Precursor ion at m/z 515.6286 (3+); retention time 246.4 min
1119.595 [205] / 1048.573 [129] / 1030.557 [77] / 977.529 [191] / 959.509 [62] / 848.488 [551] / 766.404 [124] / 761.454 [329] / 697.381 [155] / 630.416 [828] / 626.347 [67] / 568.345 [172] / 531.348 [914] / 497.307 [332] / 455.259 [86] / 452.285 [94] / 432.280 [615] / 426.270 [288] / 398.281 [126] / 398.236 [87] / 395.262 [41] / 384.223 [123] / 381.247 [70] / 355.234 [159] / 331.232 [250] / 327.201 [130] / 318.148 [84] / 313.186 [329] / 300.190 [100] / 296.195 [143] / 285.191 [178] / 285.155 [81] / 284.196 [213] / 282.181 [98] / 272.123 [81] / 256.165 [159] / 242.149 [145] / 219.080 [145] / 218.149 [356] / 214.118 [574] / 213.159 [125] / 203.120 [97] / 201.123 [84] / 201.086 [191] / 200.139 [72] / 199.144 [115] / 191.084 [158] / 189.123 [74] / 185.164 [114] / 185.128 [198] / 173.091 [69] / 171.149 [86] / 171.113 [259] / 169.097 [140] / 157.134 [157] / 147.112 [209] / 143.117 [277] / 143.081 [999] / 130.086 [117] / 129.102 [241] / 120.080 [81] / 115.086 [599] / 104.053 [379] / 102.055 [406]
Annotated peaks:
* 143.081 = b2
* 531.348 = y5
* 630.416 = y6
* 432.280 = y4
* 115.086 = a2
* 214.118 = b3
* 848.488 = y8
* 102.055 = imm E
* 104.053 = imm M
* 218.149 = y2
* 497.307 = b6
* 761.454 = y7
* 313.186 = b4
* 426.270 = b5
* 143.117 = internal-AV-CO
* 171.113 = internal-AV
* 331.232 = y3
* 129.102 = y1-H2O
* 284.196 = internal-AVL
* 147.112 = y1
* 1119.595 = y11
* 185.128 = internal-LA
* 201.086 = internal-AE
* 977.529 = y9
* 285.191 = a4
* 568.345 = b7
* 256.165 = internal-LAA
* 355.234 = internal-AAVL
* 191.084 = internal-SM-CO
* 157.134 = internal-LA-CO
* 697.381 = b8
* 242.149 = internal-AAV
* 219.080 = internal-SM
* 1048.573 = y10
* 213.159 = internal-VL
* 766.404 = b9-H2O
* 130.086 = y1-NH3
* 199.144 = internal-VV
* 185.164 = internal-VL-CO
* 300.190 = internal-VVT
* 282.181 = internal-VVT-H2O
* 171.149 = internal-VV-CO
* 318.148 = internal-SMV
* 201.123 = y2-NH3
* 272.123 = internal-AAE
* 1030.557 = y10-H2O
* 200.139 = y2-H2O
* 173.091 = internal-AE-CO
Best match: AAAVLAAESMVVTLAK
Estimated probability: 99%
Next best: -
Mods: none
Elemental formula: C68H121N17O21S
Monoisotopic mass: 1543.8644 Da
Share of listed intensity explained: 89%
Backbone bonds with an ion: 14 of 15
Protein: Protein disulfide-isomerase A2 (PDIA2, Q13087)
Protein positions: 84-99
Organism: Homo sapiens
Neutral mass: 1543.864 Da

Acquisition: organism=Homo sapiens. Sample conditions: fraction: 03. Protein digestion was performed with trypsin. Fragment ions were generated by HCD.